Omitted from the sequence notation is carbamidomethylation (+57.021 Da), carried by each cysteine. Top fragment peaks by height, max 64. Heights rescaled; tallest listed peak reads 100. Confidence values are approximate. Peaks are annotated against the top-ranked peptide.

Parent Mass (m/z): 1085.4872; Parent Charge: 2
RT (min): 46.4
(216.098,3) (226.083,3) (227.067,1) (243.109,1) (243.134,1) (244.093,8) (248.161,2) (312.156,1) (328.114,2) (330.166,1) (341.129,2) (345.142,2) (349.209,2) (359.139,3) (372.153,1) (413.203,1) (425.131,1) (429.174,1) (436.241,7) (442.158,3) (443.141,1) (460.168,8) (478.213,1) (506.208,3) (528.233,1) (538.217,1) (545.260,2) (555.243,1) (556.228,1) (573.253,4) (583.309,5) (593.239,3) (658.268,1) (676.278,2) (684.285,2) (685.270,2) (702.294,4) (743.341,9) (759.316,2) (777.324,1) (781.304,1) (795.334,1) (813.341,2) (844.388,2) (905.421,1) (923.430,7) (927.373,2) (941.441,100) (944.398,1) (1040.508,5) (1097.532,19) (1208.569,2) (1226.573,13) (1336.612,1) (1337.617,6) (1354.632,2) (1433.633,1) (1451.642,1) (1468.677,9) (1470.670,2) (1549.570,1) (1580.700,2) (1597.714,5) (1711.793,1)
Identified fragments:
m/z 248.16: y2
m/z 349.21: y3
m/z 436.24: y4
m/z 583.31: y5
m/z 743.34: y6
m/z 844.39: y7
m/z 941.44: y8
m/z 1040.51: y9
m/z 1097.53: y10
m/z 1226.57: y11
m/z 1354.63: y12
m/z 1468.68: y13
m/z 1597.71: y14
m/z 244.09: b2
m/z 345.14: b3
m/z 460.17: b4
m/z 573.25: b5
m/z 702.29: b6
m/z 944.40: b8
m/z 923.43: y8-18
m/z 1208.57: y11-18
m/z 1336.61: y12-18
m/z 1337.62: y12-17
m/z 1451.64: y13-17
m/z 1580.70: y14-17
m/z 226.08: b2-18
m/z 227.07: b2-17
m/z 328.11: b3-17
m/z 442.16: b4-18
m/z 443.14: b4-17
m/z 555.24: b5-18
m/z 556.23: b5-17
m/z 684.29: b6-18
m/z 685.27: b6-17
m/z 927.37: b8-17
m/z 216.10: a2
m/z 545.26: a5
m/z 243.11: int. NQ
m/z 243.13: int. LE
m/z 312.16: int. TDL-18
m/z 330.17: int. TDL
m/z 341.13: int. PTC-18
m/z 359.14: int. PTC
m/z 372.15: int. ENQ
m/z 429.17: int. NQEG
m/z 506.21: int. PTCF
m/z 593.24: int. PTCFS
Best hit: NETDLENQEGVPTCFSTTK - 0.99
Modifications: only the fixed ones
Chemical formula: C89H140N24O37S
Monoisotopic mass: 2168.9532 Da
Precursor error: +3.1 ppm
Bonds covered: 16 of 18
Protein match: Hemin-binding protein B (hbpB, A0A0B7H2C9)
Position in protein: 362-380
Neutral mass: 2168.960 Da
Residues whose order the peaks leave open: N1-E2, T18-K19

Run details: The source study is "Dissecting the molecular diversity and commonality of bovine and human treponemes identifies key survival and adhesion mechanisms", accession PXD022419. Sample conditions: organism: Treponema phagedenis; material: cell pellet. The protease here was trypsin. The instrument was Q Exactive.